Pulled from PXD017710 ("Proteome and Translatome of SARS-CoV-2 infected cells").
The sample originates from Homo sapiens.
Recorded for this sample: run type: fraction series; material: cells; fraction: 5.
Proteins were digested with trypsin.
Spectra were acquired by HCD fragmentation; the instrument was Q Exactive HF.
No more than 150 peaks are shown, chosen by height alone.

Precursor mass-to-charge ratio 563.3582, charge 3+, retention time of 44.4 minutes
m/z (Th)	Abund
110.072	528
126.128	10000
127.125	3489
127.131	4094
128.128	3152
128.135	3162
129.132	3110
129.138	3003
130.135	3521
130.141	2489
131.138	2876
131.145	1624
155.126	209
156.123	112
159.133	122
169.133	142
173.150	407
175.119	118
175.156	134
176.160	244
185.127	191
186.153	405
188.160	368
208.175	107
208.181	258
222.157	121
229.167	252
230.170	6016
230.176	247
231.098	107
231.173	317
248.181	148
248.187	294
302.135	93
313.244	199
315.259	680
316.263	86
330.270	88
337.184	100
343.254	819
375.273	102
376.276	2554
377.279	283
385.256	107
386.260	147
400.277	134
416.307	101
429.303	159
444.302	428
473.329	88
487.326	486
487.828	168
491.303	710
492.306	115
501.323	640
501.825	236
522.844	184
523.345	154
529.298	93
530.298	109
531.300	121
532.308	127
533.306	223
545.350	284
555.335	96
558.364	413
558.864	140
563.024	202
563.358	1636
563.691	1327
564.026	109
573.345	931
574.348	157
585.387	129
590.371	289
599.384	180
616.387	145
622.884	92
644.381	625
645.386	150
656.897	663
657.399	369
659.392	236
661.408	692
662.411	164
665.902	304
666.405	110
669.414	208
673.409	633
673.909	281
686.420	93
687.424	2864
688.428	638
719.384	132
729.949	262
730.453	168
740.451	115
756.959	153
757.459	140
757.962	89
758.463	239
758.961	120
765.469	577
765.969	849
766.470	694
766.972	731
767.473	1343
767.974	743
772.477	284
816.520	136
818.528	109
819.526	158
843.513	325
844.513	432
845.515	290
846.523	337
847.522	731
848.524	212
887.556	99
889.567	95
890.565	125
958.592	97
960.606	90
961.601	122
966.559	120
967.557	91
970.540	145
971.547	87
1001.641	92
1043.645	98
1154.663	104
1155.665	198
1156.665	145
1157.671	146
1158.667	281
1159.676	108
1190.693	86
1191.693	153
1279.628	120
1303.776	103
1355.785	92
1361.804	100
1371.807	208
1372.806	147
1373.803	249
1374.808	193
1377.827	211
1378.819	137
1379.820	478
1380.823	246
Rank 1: [+229.1629]-LTEAK[+229.1629]PVDK[+229.1629], 99%
PTMs: a TMT 6/10/11-plex tag on the N-terminus, a TMT 6/10/11-plex tag on K5 and a TMT 6/10/11-plex tag on K9
Monoisotopic mass: 1687.0489 Da
Explained intensity: 75%
Source protein: Large ribosomal subunit protein bL12m (MRPL12, P52815)
Protein's organism: Homo sapiens
Explained peaks: y1 (376.276) | y2 (491.303) | y3 (590.371) | y4 (687.424) | y5(2+) (522.844) | y6(2+) (558.364) | y7(2+) (622.884) | y8(2+) (673.409) | b1 (343.254) | b2 (444.302) | b3 (573.345) | b4 (644.381) | b5 (1001.641) | b5(2+) (501.323) | b7(2+) (599.384) | b8(2+) (656.897) | y4-H2O (669.414) | b3-H2O (555.335) | a1 (315.259) | a2 (416.307) | a3 (545.350) | a4 (616.387) | precursor(3+) (563.358) | TEA internal (302.135) | TEAK[+229.1629] internal (659.392) | intact tag (230.170) | tag reporter (126.128) | tag reporter (127.125) | tag reporter (127.131) | tag reporter (128.128) | tag reporter (128.135) | tag reporter (129.132) | tag reporter (129.138) | tag reporter (130.135) | tag reporter (130.141) | tag reporter (131.138) | tag reporter (131.145) | intact tag iso1 (231.173) | a1 iso1 (316.263) | y1 iso1 (377.279) | y2 iso1 (492.306) | b5(2+) iso1 (501.825) | y5(2+) iso1 (523.345) | y6(2+) iso1 (558.864) | precursor(3+) iso1 (563.691) | precursor(3+) iso2 (564.026) | b3 iso1 (574.348) | b4 iso1 (645.386) | b8(2+) iso1 (657.399) | y8(2+) iso1 (673.909) | y4 iso1 (688.428)